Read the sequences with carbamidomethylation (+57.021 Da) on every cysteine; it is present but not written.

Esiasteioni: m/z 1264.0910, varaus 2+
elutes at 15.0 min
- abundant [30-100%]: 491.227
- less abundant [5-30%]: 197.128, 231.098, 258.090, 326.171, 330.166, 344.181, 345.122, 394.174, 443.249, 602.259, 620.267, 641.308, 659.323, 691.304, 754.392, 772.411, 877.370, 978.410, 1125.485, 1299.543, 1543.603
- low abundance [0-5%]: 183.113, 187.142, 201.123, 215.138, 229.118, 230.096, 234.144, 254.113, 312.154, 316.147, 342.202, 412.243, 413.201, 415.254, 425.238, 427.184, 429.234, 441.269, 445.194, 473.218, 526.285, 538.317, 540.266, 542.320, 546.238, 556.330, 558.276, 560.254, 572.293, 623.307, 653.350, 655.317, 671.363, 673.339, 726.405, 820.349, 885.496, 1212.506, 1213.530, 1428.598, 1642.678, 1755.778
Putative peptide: LTEVTDLLVDESSFTGEAEPCSK
Certainty: 0.99
Competing matches: none
Molecular formula: C107H171N25O43S
Calculated mass: 2526.1683 Da
Precursor error: -0.3 ppm
Cleavages seen: 19 of 22
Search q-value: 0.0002
Observed mass: 2526.167 Da
Stretches of unproven order: L1-T2, T5-D6, S22-K23
Fragment assignments: int VT-H2O (183.113); a2 (187.142); b2-H2O (197.128); int VT (201.123); b2 (215.138); int EV (229.118); int PC-CO (230.096); int TE (231.098); y2 (234.144); int PC (258.090); int TEV-H2O (312.154); int VTD (316.147); b3-H2O (326.171); int TEV (330.166); int DLL (342.202); b3 (344.181); int PCS (345.122); y3 (394.174); a4 (415.254); b4-H2O (425.238); int EAEP (427.184); int VTDL (429.234); int DLLV (441.269); b4 (443.249); int EVTD (445.194); y4-H2O (473.218); y4 (491.227); b5-H2O (526.285); y5-H2O (602.259); y5 (620.267); b6-H2O (641.308); b6 (659.323); y6 (691.304); b7-H2O (754.392); b7 (772.411); y7 (820.349); y8 (877.370); b8 (885.496); y9 (978.410); y10 (1125.485); y11 (1212.506); y12 (1299.543); y13 (1428.598); y14 (1543.603); y15 (1642.678); y16 (1755.778)

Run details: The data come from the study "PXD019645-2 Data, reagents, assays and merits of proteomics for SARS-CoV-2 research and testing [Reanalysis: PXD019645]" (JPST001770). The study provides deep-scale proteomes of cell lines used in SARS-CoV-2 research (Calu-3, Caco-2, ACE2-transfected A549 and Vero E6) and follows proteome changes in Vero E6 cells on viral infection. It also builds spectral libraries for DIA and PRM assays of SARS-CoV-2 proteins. Digestion was done with trypsin. What were the spectra measured on? Orbitrap Fusion Lumos.